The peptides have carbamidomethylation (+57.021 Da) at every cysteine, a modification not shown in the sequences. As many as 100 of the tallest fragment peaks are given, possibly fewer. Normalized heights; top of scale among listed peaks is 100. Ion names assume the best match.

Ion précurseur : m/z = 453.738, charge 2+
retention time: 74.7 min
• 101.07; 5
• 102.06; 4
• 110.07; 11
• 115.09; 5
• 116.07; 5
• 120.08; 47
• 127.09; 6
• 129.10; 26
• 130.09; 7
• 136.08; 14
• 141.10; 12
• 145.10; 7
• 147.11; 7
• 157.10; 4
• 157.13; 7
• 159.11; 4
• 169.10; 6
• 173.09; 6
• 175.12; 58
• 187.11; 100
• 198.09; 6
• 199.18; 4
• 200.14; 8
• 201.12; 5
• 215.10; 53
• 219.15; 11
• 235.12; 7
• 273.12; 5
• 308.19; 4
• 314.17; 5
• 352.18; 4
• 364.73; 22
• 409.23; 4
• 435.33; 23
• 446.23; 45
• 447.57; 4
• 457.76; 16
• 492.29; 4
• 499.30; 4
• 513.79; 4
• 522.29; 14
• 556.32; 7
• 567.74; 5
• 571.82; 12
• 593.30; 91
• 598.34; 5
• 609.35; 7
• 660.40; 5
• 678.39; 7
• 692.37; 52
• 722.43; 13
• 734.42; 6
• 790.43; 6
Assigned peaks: 175.12 is y1 +R; 446.23 is y4 +GVD; 593.30 is y5 +F; 692.37 is y6 +V; 215.10 is b2 +DV; 314.17 is b3 +V; 273.12 is y2-17; 187.11 is a2; 129.10 is int(GV-28); 157.10 is int(GV); 120.08 is immonium F
Interpretation: DVVFGVDR (prob. 0.90)
PTMs: none; Observed mass: 905.461 Da; Residues whose order the peaks leave open: D1-V2, G5-D7

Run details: Peptides were generated by digestion with trypsin. Source instrument: Q Exactive.